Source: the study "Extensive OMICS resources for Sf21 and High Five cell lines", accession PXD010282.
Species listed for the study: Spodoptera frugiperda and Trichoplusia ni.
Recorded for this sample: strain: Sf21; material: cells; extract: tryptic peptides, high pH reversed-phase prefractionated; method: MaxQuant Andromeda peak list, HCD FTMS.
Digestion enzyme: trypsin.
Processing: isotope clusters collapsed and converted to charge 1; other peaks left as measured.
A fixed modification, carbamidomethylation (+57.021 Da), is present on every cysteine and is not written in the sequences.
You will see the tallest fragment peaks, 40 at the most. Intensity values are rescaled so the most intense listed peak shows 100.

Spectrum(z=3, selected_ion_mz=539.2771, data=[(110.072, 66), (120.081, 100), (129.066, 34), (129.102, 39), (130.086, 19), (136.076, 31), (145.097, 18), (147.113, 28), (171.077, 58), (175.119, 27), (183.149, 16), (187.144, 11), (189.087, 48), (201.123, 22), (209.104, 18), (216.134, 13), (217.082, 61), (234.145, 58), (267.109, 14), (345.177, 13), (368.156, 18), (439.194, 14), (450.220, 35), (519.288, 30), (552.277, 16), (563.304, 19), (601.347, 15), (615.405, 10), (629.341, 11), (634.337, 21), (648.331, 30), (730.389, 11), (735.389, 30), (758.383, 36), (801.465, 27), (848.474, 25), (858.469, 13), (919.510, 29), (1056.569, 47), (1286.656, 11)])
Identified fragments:
mz,ion
110.072,imm. H
217.082,b2
234.145,y2
189.087,a2
1056.569,y10
129.102,y1-H2O
450.220,y4
735.389,y7
919.510,y9
147.113,y1
848.474,y8
201.123,int LS
634.337,y6
563.304,y5
130.086,y1-NH3
368.156,int TEH
209.104,int HA
267.109,int EH
439.194,int TEHA
345.177,y3-H2O
216.134,y2-H2O
1286.656,y12
Call: TDITEHALTALSESK - firm, 99%
PTMs: none
Elemental formula: C68H114N18O27
Calculated monoisotopic mass: 1614.8101 Da
Matched intensity: 57%
Cleavages seen: 11 of 14
From protein: NADPH:adrenodoxin oxidoreductase, mitochondrial (SFRICE_004929, A0A2H1VJW3)
Position in protein: 190-204
Organism: Spodoptera frugiperda